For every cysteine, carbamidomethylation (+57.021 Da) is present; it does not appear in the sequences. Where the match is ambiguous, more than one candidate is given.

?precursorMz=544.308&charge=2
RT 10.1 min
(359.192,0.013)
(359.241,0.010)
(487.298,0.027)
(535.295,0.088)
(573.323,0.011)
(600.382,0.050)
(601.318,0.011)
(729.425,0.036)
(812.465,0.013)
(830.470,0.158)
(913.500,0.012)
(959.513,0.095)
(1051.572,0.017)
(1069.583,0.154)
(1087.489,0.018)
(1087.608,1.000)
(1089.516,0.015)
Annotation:
359.241  y3
487.298  y4
600.382  y5
729.425  y6
830.470  y7
959.513  y8
359.192  b3
601.318  b5
913.500  b8
812.465  y7-H2O
573.323  a5
1087.608  prec
Potential peptides:
  KETELQIAR [near certain, 99%]
Formula: C46H82N14O16; Calculated mass: 1086.6033 Da; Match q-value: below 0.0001; From protein: Band 7 protein (Amuc_1175, B2URB5); Position in protein: 229-237; Taxon: Akkermansia muciniphila

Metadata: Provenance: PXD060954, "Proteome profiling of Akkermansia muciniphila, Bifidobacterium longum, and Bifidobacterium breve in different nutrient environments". Sampled organism(s): Akkermansia muciniphila ATCC BAA-835. Proteins were subjected to digestion with trypsin. The measurements were made on timsTOF Pro.